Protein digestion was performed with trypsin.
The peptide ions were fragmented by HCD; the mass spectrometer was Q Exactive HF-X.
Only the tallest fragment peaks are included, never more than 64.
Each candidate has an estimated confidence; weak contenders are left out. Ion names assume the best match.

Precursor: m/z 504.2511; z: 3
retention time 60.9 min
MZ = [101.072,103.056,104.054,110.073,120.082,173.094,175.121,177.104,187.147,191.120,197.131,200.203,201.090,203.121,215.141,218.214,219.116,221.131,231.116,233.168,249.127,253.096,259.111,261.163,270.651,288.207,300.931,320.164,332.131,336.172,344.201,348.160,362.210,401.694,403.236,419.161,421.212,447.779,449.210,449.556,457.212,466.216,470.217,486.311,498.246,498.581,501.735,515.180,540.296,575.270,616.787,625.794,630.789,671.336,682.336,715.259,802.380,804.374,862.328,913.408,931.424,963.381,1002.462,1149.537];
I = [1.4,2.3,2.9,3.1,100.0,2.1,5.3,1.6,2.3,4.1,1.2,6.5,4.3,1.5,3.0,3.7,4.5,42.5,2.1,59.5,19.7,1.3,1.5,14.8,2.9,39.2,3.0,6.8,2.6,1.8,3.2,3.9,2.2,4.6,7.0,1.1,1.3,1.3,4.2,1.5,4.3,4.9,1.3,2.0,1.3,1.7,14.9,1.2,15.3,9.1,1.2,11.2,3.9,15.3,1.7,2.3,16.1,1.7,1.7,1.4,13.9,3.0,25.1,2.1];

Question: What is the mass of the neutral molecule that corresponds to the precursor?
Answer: Result 1509.731 Da; calc: (m/z − 1.00728) × 3.

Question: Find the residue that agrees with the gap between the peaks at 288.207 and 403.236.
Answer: The observed gap, 115.029, agrees with the residue mass of aspartate (D), 115.027.

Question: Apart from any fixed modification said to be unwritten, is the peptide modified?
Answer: No, none to report.

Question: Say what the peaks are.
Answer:
- y1+, 175.12
- y2+, 288.21
- y3+, 403.24
- y4+, 540.30
- y4++, 270.65
- y5+, 671.34
- y5++, 336.17
- y6+, 802.38
- y6++, 401.69
- y7+, 931.42
- y7++, 466.22
- y8+, 1002.46
- y8++, 501.74
- y9+, 1149.54
- y9++, 575.27
- y10++, 625.79
- y11++, 682.34
- b2+, 261.16
- b3+, 362.21
- y7-H2O+, 913.41
- y7-H2O++, 457.21
- y10-H2O++, 616.79
- b3-H2O+, 344.20
- a2+, 233.17
- parent-H2O+++, 498.25
- int AE-CO, 173.09
- int LT-CO, 187.15
- int FA-CO, 191.12
- int LT-H2O, 197.13
- int AE, 201.09
- int LT, 215.14
- int FA, 219.12
- int TF-CO, 221.13
- int TF-H2O, 231.12
- int TF, 249.13
- int HD, 253.10
- int TFA, 320.16
- int AEM, 332.13
- int FAE, 348.16
- int TFAE, 449.21
- int MMHD, 515.18
- Imm-M, 104.05
- Imm-H, 110.07
- Imm-F, 120.08
- parent-H2O+++ 13C, 498.58

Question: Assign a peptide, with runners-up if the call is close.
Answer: FLTFAEMMHDLR
Confidence in the match: near certain, 99%

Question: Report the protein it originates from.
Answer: ATP-dependent DNA helicase (pcrA, A0AB35FZY1, Leuconostoc gelidum), residues 461 to 472.

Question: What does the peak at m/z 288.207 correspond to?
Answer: m/z 288.207 = y2+; the last 2 residues (LR), charge 1+.

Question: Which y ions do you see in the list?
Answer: y1, y2, y3, y4, y5, y6, y7, y8, y9, y10 and y11.